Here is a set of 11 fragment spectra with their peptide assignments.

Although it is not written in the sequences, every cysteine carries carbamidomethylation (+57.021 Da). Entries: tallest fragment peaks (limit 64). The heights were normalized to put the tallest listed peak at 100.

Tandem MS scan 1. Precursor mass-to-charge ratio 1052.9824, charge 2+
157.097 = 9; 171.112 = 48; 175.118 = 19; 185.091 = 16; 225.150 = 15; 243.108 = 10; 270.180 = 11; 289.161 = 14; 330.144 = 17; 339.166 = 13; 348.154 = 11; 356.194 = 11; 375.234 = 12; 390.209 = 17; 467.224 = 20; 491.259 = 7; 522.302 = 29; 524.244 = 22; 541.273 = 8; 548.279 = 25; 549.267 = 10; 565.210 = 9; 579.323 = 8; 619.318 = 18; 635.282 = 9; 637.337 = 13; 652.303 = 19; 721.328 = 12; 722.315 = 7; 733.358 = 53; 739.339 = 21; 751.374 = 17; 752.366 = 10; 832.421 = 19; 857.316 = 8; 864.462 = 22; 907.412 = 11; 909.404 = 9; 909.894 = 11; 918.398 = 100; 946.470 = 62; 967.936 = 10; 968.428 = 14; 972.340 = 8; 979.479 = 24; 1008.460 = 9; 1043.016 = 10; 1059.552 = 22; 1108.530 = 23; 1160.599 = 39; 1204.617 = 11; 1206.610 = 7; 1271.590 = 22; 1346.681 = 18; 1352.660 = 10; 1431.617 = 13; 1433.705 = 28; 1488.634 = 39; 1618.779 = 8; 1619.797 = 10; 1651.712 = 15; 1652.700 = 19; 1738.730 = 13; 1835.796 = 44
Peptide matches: {"VAVPSYGCYEDLNDFSLR": "very high, 99%"}
Modifications: only the fixed ones | Neutral mass: 2103.950 Da
Fragment ions: y1 at 175.12, y3 at 375.23, y4 at 522.30, y5 at 637.34, y6 at 751.37, y7 at 864.46, y8 at 979.48, y9 at 1108.53, y10 at 1271.59, y11 at 1431.62, y12 at 1488.63, y13 at 1651.71, y14 at 1738.73, y15 at 1835.80, y15^2 at 918.40, y16^2 at 967.94, b2 at 171.11, b3 at 270.18, y5-H2O at 619.32, y6-H2O at 733.36, y15-H2O^2 at 909.40, y15-NH3^2 at 909.89, internal PS-CO at 157.10, internal PS at 185.09, internal PSY-H2O at 330.14, internal PSY at 348.15, internal PSYGC at 565.21
Likely also present: QLNQGQSWTINVNAGTTGGR (2+), giving y3 at 289.16, b3 at 356.19, y4 at 390.21, y5 at 491.26, b5 at 541.27, y6 at 548.28, y9 at 832.42, y10 at 946.47, y11 at 1059.55, y12 at 1160.60, y13 at 1346.68, y14 at 1433.71

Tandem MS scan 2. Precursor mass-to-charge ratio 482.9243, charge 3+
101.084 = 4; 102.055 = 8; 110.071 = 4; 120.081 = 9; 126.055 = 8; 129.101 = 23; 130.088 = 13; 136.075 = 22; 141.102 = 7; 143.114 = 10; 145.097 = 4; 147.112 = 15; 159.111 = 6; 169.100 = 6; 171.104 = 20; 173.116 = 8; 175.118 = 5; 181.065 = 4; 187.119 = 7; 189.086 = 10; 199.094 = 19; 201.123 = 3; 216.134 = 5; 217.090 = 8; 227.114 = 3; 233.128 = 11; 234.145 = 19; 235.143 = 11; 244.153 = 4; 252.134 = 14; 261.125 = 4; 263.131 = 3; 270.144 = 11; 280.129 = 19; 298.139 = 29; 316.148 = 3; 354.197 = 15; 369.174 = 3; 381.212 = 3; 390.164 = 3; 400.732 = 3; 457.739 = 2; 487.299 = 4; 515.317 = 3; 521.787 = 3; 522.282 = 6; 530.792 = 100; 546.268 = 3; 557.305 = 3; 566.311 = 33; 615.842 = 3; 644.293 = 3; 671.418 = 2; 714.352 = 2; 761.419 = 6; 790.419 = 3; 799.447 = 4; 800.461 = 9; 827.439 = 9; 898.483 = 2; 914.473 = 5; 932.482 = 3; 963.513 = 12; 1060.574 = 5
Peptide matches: {"ESVAPYERPALSK": "very high, 99%"}
Modifications: none | Neutral mass: 1445.751 Da
Fragment ions: y1 at 147.11, y2 at 234.15, y5 at 515.32, y6 at 671.42, y7 at 800.46, y7^2 at 400.73, y8 at 963.51, y9 at 1060.57, y9^2 at 530.79, y10^2 at 566.31, y11^2 at 615.84, b3 at 316.15, y1-H2O at 129.10, y1-NH3 at 130.09, y2-H2O at 216.13, y4-NH3^2 at 201.12, y9-H2O^2 at 521.79, y9-NH3^2 at 522.28, y10-H2O^2 at 557.31, b3-H2O at 298.14, b4-H2O at 369.17, a1 at 102.06, a2 at 189.09, internal PYE at 390.16, internal PYER at 546.27, internal PYERPA at 714.35, imm(Y) at 136.08

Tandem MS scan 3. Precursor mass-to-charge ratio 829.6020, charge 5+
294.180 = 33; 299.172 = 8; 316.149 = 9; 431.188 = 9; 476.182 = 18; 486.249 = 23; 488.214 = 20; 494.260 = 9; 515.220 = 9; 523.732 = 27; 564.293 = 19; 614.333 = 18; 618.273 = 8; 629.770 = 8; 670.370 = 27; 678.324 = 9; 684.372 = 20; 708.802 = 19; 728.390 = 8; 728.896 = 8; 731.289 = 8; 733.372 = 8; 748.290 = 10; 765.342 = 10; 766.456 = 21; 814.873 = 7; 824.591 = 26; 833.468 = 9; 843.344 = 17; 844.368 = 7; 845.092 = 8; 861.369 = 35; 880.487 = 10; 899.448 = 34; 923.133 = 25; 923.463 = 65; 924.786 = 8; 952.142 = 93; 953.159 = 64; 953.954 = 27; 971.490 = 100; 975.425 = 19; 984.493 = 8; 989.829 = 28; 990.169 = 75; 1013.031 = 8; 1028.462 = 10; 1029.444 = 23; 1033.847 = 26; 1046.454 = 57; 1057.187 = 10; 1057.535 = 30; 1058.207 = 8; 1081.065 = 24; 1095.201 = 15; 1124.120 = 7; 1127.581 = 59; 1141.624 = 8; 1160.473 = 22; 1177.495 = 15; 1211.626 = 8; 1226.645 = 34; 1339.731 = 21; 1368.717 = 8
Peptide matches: {"SVECTGNINAMISAFECVHDGWGVAVLVGVPHKDAEFK": "high, 90%"}
Modifications: only the fixed ones | Neutral mass: 4142.974 Da
Fragment ions: y2 at 294.18, y4 at 494.26, y8 at 971.49, y8^2 at 486.25, y10 at 1127.58, y10^2 at 564.29, y11 at 1226.65, y12 at 1339.73, y12^2 at 670.37, y16^2 at 833.47, y20^2 at 1081.07, y24^3 at 899.45, y26^3 at 952.14, y27^3 at 989.83, y29^3 at 1057.19, y30^3 at 1095.20, b3 at 316.15, b4 at 476.18, b7 at 748.29, b8 at 861.37, b9 at 975.43, b10 at 1046.45, b11 at 1177.50, b11-NH3 at 1160.47, internal INA at 299.17, y27^3 isotope at 990.17

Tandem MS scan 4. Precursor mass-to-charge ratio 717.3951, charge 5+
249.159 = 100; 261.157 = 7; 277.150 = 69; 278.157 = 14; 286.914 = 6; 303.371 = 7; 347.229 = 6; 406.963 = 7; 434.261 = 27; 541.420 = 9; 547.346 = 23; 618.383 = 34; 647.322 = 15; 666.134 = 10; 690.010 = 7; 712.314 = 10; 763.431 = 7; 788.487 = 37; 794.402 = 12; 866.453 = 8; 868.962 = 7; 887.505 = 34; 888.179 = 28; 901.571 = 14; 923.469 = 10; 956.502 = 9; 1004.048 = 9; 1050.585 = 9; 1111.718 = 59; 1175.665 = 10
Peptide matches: {"IYIEQFEPDVSKHGTDAQTALKPLIGLALSISK": "high, 90%"}
Modifications: none | Neutral mass: 3581.939 Da
Fragment ions: y3 at 347.23, y4 at 434.26, y5 at 547.35, y6 at 618.38, y8 at 788.49, y9 at 901.57, y11 at 1111.72, y26^3 at 887.51, b6 at 794.40, a2 at 249.16

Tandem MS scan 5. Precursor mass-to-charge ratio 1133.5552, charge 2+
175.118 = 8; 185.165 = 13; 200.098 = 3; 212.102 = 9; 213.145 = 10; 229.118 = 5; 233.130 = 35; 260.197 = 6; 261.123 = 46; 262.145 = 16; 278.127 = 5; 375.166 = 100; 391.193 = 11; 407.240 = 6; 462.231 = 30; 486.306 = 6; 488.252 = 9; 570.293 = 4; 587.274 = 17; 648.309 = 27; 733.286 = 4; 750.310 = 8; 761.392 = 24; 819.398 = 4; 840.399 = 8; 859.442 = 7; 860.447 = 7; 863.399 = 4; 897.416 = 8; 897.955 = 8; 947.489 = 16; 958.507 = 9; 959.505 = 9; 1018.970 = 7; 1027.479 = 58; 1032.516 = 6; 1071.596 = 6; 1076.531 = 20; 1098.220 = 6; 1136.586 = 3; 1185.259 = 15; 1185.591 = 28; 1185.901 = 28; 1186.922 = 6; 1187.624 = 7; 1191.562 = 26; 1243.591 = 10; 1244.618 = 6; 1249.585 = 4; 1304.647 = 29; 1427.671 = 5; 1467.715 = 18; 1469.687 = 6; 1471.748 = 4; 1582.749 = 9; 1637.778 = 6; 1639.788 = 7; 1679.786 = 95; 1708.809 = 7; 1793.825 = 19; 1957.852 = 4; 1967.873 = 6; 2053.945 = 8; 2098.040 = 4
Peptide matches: {"LVPYNPDYLDESVLWAESR": "very high, 99%"}
Modifications: none | Neutral mass: 2265.096 Da
Fragment ions: y1 at 175.12, y3 at 391.19, y4 at 462.23, y5 at 648.31, y6 at 761.39, y8 at 947.49, y9 at 1076.53, y10 at 1191.56, y11 at 1304.65, y12 at 1467.72, y13 at 1582.75, y14 at 1679.79, y14^2 at 840.40, y15 at 1793.83, y15^2 at 897.42, y17 at 2053.95, y17^2 at 1027.48, y10-H2O^2 at 587.27, y17-NH3^2 at 1018.97, b5-NH3 at 570.29, a2 at 185.17, internal NP at 212.10, internal LD at 229.12, internal PY-CO at 233.13, internal PY at 261.12, internal PYN at 375.17, internal PYNPDY at 750.31

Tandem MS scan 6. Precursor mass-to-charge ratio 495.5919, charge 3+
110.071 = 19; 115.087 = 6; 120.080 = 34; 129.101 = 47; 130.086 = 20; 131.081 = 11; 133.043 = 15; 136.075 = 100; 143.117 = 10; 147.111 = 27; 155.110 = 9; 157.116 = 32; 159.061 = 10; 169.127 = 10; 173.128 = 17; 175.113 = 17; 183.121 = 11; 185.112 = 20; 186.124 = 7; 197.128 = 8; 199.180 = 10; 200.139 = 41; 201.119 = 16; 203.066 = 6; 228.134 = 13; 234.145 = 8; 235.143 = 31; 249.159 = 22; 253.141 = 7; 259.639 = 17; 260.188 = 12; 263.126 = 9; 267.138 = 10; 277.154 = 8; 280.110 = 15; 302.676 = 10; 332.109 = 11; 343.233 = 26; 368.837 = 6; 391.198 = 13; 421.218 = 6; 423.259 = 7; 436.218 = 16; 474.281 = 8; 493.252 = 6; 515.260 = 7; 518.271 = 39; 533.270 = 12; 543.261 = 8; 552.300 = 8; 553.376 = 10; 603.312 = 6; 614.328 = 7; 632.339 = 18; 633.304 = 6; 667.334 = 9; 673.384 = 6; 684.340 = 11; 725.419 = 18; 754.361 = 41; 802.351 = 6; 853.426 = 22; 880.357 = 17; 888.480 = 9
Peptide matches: {"GKSYPVVSDEYLK": "very high, 99%"}
Modifications: none | Source protein: L-ascorbate peroxidase (GSMUA_39590.1, A0A804JW22) | Neutral mass: 1483.754 Da
Fragment ions: y1 at 147.11, y3 at 423.26, y4 at 552.30, y5 at 667.33, y6 at 754.36, y7 at 853.43, b2 at 186.12, b4 at 436.22, b5 at 533.27, b5^2 at 267.14, b6 at 632.34, y1-H2O at 129.10, y1-NH3 at 130.09, b5-H2O at 515.26, b6-H2O at 614.33, internal SDE at 332.11, imm(Y) at 136.08

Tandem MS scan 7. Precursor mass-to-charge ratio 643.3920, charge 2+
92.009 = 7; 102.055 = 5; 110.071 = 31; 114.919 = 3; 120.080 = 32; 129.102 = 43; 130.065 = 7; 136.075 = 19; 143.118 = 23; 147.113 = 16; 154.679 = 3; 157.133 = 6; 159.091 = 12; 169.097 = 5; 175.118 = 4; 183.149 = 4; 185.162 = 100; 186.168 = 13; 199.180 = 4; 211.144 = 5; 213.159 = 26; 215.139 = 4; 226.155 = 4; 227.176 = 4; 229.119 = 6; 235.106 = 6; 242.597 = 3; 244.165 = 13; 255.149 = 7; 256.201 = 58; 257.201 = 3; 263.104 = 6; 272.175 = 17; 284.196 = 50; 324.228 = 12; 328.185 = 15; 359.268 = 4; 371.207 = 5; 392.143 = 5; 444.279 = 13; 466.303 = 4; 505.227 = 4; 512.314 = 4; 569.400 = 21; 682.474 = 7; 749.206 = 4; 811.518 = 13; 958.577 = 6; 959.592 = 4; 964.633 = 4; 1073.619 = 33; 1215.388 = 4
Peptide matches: {"VIDFELPIIVK": "very high, 99%"}
Modifications: none | Neutral mass: 1284.769 Da
Fragment ions: y1 at 147.11, y3 at 359.27, y5 at 569.40, y6 at 682.47, y7 at 811.52, y9 at 1073.62, b2 at 213.16, b3 at 328.19, y1-H2O at 129.10, a2 at 185.16, internal LPI at 324.23, internal DFE at 392.14, internal IDFE at 505.23, imm(E) at 102.06, imm(F) at 120.08

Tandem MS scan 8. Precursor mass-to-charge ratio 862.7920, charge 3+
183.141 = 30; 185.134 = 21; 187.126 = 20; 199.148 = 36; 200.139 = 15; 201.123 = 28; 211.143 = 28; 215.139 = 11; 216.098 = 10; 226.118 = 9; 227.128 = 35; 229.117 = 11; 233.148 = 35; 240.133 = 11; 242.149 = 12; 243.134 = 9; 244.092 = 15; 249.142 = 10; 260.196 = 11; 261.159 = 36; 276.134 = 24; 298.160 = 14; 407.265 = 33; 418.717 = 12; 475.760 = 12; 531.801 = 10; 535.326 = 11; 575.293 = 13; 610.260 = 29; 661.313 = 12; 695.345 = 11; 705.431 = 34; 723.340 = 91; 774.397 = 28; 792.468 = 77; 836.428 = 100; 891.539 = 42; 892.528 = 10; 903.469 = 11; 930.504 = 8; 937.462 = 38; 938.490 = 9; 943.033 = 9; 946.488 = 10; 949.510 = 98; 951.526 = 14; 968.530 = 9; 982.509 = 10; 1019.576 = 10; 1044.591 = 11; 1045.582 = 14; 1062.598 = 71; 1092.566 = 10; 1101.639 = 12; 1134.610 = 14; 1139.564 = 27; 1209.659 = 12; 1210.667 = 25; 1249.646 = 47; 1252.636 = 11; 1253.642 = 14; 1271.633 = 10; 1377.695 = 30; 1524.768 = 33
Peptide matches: {"AHTDAGGIILLFQDDQVSGLQFLK": "very high, 99%"}
Modifications: none | Neutral mass: 2585.354 Da
Fragment ions: y2 at 260.20, y3 at 407.27, y4 at 535.33, y6 at 705.43, y7 at 792.47, y8 at 891.54, y9 at 1019.58, y10 at 1134.61, y11 at 1249.65, y12 at 1377.70, y13 at 1524.77, b7 at 610.26, b8 at 723.34, b9 at 836.43, b9^2 at 418.72, b10 at 949.51, b11 at 1062.60, b11^2 at 531.80, b12 at 1209.66, b11-H2O at 1044.59, a8 at 695.35, internal QD-CO at 216.10, internal LQ at 242.15, internal QD at 244.09, internal LF at 261.16, internal FQ at 276.13
Likely also present: TISGRPPLKIPINNALQSWLLTTYLDEELR (4+), giving b2 at 215.14, y5 at 661.31, y6 at 774.40, y7 at 937.46, y9 at 1139.56, y10 at 1252.64

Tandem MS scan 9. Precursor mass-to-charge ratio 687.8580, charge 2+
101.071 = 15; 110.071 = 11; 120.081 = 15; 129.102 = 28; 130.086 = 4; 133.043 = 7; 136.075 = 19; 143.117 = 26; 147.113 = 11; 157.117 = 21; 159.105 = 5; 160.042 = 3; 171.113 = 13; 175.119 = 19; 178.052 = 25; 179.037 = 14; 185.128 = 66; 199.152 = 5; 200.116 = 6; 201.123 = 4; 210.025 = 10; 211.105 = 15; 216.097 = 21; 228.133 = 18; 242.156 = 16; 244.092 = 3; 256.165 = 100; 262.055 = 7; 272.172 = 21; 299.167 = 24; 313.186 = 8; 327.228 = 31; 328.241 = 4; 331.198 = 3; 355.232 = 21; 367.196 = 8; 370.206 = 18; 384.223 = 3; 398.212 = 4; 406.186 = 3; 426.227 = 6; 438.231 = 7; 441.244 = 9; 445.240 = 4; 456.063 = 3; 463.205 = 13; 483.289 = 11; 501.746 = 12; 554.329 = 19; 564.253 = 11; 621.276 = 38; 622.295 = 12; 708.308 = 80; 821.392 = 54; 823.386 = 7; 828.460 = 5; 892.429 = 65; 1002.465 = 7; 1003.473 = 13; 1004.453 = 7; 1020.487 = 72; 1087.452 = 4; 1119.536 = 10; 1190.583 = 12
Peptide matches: {"IAAVQALSGTGACR": "high, 90%"}
Modifications: only the fixed ones | Neutral mass: 1373.701 Da
Fragment ions: y1 at 175.12, y3 at 406.19, y4 at 463.21, y5 at 564.25, y6 at 621.28, y7 at 708.31, y8 at 821.39, y9 at 892.43, y10 at 1020.49, y12 at 1190.58, b2 at 185.13, b3 at 256.17, b4 at 355.23, b5 at 483.29, b6 at 554.33, y10-H2O^2 at 501.75, internal AV-CO at 143.12, internal AV at 171.11, internal LS at 201.12, internal GTG at 216.10, internal VQ at 228.13, internal QAL at 313.19, internal AAVQ at 370.21, imm(Q) at 101.07, imm(C(cam)) at 133.04

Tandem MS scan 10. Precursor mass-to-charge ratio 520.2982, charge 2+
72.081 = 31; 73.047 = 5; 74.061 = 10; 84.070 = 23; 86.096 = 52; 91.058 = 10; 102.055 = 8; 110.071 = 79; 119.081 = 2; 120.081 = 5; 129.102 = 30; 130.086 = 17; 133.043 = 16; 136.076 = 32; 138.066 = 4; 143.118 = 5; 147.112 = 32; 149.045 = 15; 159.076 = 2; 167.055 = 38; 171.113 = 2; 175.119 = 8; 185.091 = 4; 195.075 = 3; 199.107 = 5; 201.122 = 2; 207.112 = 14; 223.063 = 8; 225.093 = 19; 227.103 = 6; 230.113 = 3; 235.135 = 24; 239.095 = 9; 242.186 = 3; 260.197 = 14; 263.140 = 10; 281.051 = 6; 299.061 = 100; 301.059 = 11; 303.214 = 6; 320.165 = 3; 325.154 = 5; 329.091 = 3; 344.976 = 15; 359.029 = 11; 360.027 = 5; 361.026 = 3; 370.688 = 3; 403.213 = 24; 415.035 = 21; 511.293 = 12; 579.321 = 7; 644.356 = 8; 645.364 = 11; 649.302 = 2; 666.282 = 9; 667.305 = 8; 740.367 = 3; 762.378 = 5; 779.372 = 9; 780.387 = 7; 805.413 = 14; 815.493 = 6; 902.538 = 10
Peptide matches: {"HSINNTLLK": "very high, 99%"}
Modifications: none | Neutral mass: 1038.582 Da
Fragment ions: y1 at 147.11, y2 at 260.20, y7 at 815.49, y8 at 902.54, b6 at 667.31, b7 at 780.39, y1-H2O at 129.10, y1-NH3 at 130.09, y2-H2O at 242.19, b6-H2O at 649.30, b6-H2O^2 at 325.15, b7-H2O at 762.38, parent-H2O^2 at 511.29, imm(T) at 74.06, imm(L/I) at 86.10, imm(H) at 110.07

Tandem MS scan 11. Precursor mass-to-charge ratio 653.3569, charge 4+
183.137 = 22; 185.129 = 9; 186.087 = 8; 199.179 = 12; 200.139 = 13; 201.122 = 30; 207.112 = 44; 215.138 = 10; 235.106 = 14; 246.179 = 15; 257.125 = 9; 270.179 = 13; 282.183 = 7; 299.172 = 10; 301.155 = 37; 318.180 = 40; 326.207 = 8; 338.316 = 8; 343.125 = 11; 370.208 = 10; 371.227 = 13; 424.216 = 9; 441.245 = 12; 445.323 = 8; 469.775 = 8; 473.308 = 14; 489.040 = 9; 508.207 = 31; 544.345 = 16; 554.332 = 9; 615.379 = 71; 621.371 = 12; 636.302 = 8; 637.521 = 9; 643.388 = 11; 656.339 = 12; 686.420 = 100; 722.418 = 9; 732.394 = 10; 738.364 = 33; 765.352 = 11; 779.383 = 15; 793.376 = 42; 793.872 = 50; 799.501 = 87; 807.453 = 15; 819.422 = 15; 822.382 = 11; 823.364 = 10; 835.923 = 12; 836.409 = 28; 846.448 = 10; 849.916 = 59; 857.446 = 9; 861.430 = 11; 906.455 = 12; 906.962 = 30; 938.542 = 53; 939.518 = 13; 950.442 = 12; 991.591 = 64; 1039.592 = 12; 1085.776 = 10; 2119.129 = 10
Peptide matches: {"FSDSAKPIASVCHGQLILAAANLVK": "very high, 99%"}
Modifications: only the fixed ones | Neutral mass: 2609.398 Da
Fragment ions: y2 at 246.18, y4 at 473.31, y5 at 544.35, y6 at 615.38, y7 at 686.42, y8 at 799.50, y18^2 at 939.52, b2 at 235.11, b5 at 508.21, b6 at 636.30, b8 at 846.45, b15^2 at 793.38, b16^2 at 849.92, b17^2 at 906.46, a2 at 207.11, internal IA at 185.13, internal GQ at 186.09, internal AK at 200.14, internal AAN at 257.13, internal PIA at 282.18, internal GQL at 299.17, internal AANL at 370.21, internal IASV at 371.23, b15^2 isotope at 793.87

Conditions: The biological source of the sample is Musa AAB Group. Fruit pulp proteomes of two plantain banana cultivars were followed from bunch emergence to maturity to study starch and sugar synthesis and breakdown. Five plants per cultivar were sampled repeatedly, one fruit per plant, at successive weeks after bunch emergence (6 to 12 weeks analysed by proteomics), combined with metabolite quantification and flux modelling. The sample: material: fruit pulp; extract: phenol extraction, ammonium acetate precipitation, tryptic digest. Digestion: trypsin. Instrument of acquisition: Q Exactive.